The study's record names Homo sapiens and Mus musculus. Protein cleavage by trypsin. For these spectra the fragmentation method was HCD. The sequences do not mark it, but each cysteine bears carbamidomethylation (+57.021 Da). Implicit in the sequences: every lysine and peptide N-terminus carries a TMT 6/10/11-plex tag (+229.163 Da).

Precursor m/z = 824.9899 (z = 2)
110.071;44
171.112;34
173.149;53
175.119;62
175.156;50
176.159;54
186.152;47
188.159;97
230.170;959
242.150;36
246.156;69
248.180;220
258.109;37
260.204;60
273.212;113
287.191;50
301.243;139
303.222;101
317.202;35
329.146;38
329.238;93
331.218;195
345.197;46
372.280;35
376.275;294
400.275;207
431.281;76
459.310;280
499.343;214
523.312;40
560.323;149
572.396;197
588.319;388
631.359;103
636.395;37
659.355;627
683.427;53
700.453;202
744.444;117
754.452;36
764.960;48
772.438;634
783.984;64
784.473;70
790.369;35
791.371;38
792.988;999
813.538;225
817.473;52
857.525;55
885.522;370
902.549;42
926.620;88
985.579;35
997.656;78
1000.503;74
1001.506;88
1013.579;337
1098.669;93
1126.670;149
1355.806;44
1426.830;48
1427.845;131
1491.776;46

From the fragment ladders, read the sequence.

Precursor at m/z 824.9899 and 2+, hence neutral mass 1647.965 Da.

y-ion ladder, read starting at the C-terminus, from H2O plus a proton (19.018):
y1 376.275: +357.257 = K(+229.16)
y2 523.312: +147.037 = M(+15.99)
y3 636.395: +113.083 = L/I
Step from the final y ion to the whole peptide (MH+): 1012.58 = a gap, not read here

Series: b; read from: N-terminus; start: a proton (1.007):
b1 331.218: +330.211 = T with the terminal +229.16
b3 588.319: +257.101 = possibly A + W, or C(+57.02) + P, or E + Q
b4 659.355: +71.036 = A
b5 772.438: +113.083 = L/I
b6 885.522: +113.084 = L/I
b7 1013.579: +128.057 = Q
b8 1126.670: +113.091 = L/I
The gap from the last b ion to the whole peptide (MH+, less water) is 504.29, which corresponds to possibly K(+229.16) + M(+15.99)

Result: T[gap 257.101]ALLQLM(ox)K, incomplete where a mass is shown. L stands for leucine or isoleucine, which have the same mass.

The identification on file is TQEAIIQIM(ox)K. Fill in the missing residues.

257.101: QE, 257.101 by calculation
Peptide mass: 1647.964 Da (calculated).

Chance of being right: 0.99
Peaks accounted for:
230.170,whole tag
303.222,a1
329.146,int. QEA
331.218,b1
376.275,y1
431.281,a2
459.310,y2-64
523.312,y2
560.323,a3
572.396,y3-64
588.319,b3
631.359,a4
636.395,y3
659.355,b4
700.453,y4-64
744.444,a5
772.438,b5
792.988,precursor-64^2
813.538,y5-64
857.525,a6
885.522,b6
926.620,y6-64
997.656,y7-64
1013.579,b7
1098.669,a8
1126.670,b8